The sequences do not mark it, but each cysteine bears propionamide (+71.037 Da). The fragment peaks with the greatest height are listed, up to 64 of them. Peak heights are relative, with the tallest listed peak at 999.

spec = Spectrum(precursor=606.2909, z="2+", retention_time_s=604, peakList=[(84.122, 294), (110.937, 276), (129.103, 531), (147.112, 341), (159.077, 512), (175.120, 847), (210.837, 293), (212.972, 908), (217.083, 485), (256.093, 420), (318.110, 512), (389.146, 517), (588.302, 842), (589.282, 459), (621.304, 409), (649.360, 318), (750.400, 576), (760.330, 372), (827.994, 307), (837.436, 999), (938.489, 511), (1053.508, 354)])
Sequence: ASDTSTTATAGTK
Est. probability: 0.99
Formula: C47H82N14O23; Precursor mass error: -0.4 ppm; Share of listed intensity explained: 41%; Protein: Zinc finger CCCH-type containing 18 (ZC3H18, G3MX37); Residues: 913-925; Neutral mass: 1210.567 Da
Peaks accounted for:
129.103 → y1-H2O
147.112 → y1
159.077 → b2
256.093 → b3-H2O
649.360 → y7
750.400 → y8
837.436 → y9
938.489 → y10
1053.508 → y11

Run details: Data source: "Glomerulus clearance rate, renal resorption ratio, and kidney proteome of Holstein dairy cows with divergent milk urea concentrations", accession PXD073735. Sample source (organism): Bos taurus. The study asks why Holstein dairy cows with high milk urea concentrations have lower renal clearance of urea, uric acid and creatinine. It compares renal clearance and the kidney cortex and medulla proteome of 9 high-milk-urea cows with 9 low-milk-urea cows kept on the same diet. Recorded for this sample: strain: German Holstein; material: kidney cortex and medulla; medium: total mixed ration, 15% crude protein. Cleavage enzyme: trypsin. Measurements were performed with Q Exactive HF as the instrument.